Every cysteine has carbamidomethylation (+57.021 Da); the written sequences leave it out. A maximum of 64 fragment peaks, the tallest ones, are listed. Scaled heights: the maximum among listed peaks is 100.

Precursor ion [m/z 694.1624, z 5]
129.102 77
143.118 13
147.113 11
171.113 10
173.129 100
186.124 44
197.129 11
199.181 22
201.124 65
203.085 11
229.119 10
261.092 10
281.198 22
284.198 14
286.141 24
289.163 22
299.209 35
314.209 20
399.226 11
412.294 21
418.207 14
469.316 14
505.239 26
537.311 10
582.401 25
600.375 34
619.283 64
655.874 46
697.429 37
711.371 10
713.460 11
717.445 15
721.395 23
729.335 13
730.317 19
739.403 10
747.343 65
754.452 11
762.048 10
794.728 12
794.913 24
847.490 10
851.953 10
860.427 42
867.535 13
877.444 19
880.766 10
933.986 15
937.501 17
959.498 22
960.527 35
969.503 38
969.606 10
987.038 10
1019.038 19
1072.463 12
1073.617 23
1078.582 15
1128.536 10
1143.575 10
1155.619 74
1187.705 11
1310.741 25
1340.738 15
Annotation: y3 = 289.163, y4 = 418.207, y5 = 505.239, y6 = 619.283, y7 = 747.343, y8 = 860.427, y9 = 959.498, y11 = 1155.619, y13 = 1340.738, y14 2+ = 739.403, y16 2+ = 877.444, y17 2+ = 933.986, y18 2+ = 969.503, y19 2+ = 1019.038, y21 3+ = 762.048, b2 = 186.124, b3 = 299.209, b4 = 412.294, b5 = 469.316, b6 = 582.401, b7 = 697.429, b9 = 867.535, y7-H2O = 729.335, y7-NH3 = 730.317, y15-H2O 2+ = 794.913, y18-CH4SO 2+ = 937.501, y19-CH4SO 2+ = 987.038, b3-H2O = 281.198, internal IG-CO = 143.118, internal IG = 171.113, internal PV = 197.129, internal ID-CO = 201.124, internal ID = 229.119, internal IIG = 284.198, internal GID = 286.141, internal IGID = 399.226
First choice: GKIIGIDLGTTNSCVAIM[Oxidation]EHGKPVVIQNSEGGR
Chance of being right: 99%
Elemental formula: C146H248N44O49S2
Cleavages seen: 22 of 32
Neutral mass: 3465.776 Da

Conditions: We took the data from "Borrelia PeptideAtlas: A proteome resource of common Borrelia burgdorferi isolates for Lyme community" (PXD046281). The biological material was derived from Borreliella burgdorferi. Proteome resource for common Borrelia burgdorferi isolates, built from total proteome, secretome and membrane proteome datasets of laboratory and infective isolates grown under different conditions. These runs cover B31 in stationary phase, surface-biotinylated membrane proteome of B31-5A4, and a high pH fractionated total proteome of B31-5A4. Sample details: run type: fraction series; strain: B31-5A4; extract: total proteome, high pH reversed-phase fractionation; fraction: fraction 11.